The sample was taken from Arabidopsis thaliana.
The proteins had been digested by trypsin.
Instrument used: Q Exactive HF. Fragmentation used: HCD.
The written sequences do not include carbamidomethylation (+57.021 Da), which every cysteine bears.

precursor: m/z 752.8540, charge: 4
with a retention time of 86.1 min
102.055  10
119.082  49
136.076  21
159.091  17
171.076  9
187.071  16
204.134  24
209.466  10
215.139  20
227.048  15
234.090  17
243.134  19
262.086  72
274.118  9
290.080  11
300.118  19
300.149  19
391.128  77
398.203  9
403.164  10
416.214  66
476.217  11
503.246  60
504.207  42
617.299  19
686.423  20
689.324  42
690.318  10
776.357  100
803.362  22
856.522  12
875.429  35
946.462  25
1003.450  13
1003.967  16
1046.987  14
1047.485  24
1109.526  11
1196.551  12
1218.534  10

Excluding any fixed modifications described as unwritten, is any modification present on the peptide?
Modifications to report: none.

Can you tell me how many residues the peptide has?
28 residues in total.

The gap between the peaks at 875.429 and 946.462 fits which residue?
Gap of 71.033 observed, consistent with residue mass 71.037 for alanine (A).

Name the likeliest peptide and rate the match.
TCEILGELSSDDGHKGSIYAVSWSPDGK - almost certain, 99%

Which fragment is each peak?
204.134 -> y2, 416.214 -> y4, 503.246 -> y5, 689.324 -> y6, 776.357 -> y7, 875.429 -> y8, 946.462 -> y9, 1109.526 -> y10, 1046.987 -> y20 2+, 1196.551 -> y23 2+, 262.086 -> b2, 391.128 -> b3, 504.207 -> b4, 617.299 -> b5, 803.362 -> b7, 398.203 -> y4-H2O, 234.090 -> a2, 476.217 -> a4, 187.071 -> int(GE), 215.139 -> int(EI-CO), 243.134 -> int(EI), 274.118 -> int(SW), 290.080 -> int(CE), 300.118 -> int(SPD), 403.164 -> int(CEI), 102.055 -> E immonium, 136.076 -> Y immonium, 159.091 -> W immonium, 1047.485 -> y20 2+ M+1

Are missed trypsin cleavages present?
The sequence shows 1: after K15.

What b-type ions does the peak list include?
b2, b3, b4, b5 and b7.